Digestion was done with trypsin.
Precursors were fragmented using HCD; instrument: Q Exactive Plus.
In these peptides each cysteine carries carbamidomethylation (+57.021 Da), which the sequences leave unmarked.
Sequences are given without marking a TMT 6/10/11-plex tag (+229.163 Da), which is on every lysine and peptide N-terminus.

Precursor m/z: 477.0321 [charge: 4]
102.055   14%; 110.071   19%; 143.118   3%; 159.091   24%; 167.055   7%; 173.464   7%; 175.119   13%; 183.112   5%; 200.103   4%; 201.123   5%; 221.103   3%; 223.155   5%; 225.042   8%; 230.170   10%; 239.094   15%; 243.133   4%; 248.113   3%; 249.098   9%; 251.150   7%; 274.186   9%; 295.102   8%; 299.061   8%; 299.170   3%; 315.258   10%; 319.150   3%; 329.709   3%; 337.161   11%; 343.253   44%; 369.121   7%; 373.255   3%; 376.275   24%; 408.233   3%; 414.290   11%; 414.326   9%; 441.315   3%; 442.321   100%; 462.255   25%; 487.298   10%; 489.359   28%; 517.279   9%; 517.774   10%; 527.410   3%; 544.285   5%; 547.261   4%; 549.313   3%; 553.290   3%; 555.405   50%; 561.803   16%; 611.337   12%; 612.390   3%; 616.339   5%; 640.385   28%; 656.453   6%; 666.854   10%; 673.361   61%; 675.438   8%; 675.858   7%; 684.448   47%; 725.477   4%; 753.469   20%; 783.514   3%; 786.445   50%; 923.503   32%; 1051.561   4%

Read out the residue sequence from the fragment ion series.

The precursor at m/z 477.0321 with charge 4+ has a neutral mass of 1904.099 Da.

y ions, from the C-terminus, starting at water plus a proton (19.018):
y1 175.119: +156.101 = R
y2 274.186: +99.067 = V
y3 373.255: +99.069 = V
y4 487.298: +114.043 = N
y5 616.339: +129.041 = E
y6 673.361: +57.022 = G
y7 786.445: +113.084 = L/I
y8 923.503: +137.058 = H
y9 1051.561: +128.058 = Q
Gap between the last y ion and the whole peptide (MH+): 853.55 = an open gap

Here is the b series, read from the N-terminus and starting from a proton (1.007):
b1 343.253: +342.246 = L/I with the terminal +229.16
b2 442.321: +99.068 = V
b3 555.405: +113.084 = L/I
b4 684.448: +129.043 = E
b5 783.514: +99.066 = V

Between the cleavages of b 783.514 and y 1051.561, by the precursor mass: 71.04 = A

The peptide comes out as LVLEVAQHLGENVVR, calculated mass 1904.105 Da. The steps do not tell L from I, so the letters chosen there are not shown by the ladders.

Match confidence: 0.99
Interpreted peaks:
- immonium E, 102.055
- immonium H, 110.071
- y1, 175.119
- int AQ, 200.103
- int HL-28, 223.155
- tag ion, 230.170
- int LE, 243.133
- int HL, 251.150
- y2, 274.186
- int VAQ, 299.170
- a1, 315.258
- int AQH, 337.161
- b1, 343.253
- y3, 373.255
- a2, 414.326
- b2, 442.321
- y8^2, 462.255
- y4, 487.298
- y9-18^2, 517.279
- y9-17^2, 517.774
- a3, 527.410
- y10-17^2, 553.290
- b3, 555.405
- y10^2, 561.803
- y11^2, 611.337
- y5, 616.339
- a4, 656.453
- y12-18^2, 666.854
- y6, 673.361
- y12^2, 675.858
- b4, 684.448
- b5, 783.514
- y7, 786.445
- y8, 923.503
- y9, 1051.561